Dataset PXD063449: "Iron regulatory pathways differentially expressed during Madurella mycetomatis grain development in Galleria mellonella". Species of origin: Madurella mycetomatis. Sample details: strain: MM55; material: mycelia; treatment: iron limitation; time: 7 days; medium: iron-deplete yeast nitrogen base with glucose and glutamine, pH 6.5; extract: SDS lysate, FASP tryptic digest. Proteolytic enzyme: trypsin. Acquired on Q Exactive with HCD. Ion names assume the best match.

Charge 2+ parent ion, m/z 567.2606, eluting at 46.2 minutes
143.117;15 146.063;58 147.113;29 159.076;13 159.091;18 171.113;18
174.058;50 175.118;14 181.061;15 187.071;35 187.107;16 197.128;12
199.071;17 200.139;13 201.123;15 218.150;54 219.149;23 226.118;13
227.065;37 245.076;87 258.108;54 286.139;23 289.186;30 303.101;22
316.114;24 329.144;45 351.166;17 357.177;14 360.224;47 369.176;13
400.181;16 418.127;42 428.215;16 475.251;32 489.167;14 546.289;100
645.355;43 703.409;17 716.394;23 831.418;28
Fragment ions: 546.289 [y(6)], 245.076 [int(ED)], 146.063 [a(1)], 258.108 [int(ADA)], 218.150 [y(2)], 174.058 [b(1)], 360.224 [y(4)], 329.144 [int(ADAA)], 645.355 [y(7)], 418.127 [b(3)], 227.065 [int(ED-H2O)], 187.071 [int(DA)], 475.251 [y(5)], 289.186 [y(3)], 147.113 [y(1)], 831.418 [y(9)], 316.114 [int(EDA)], 286.139 [int(DAV)], 716.394 [y(8)], 303.101 [b(2)], 171.113 [int(AV)], 201.123 [y(2)-NH3], 143.117 [int(AV-CO)], 489.167 [b(4)], 357.177 [int(DAVA)], 159.076 [int(DA-CO)], 200.139 [y(2)-H2O]
Likeliest peptide: (ac)-MEDAVADAAAK
Confidence: 0.99
Mods: acetylation on the N-terminus
Bond coverage: 10 of 10
Protein: glutamine--tRNA ligase (MMYC01_209949, A0A175VT20)
Order not fixed by the main ion series: none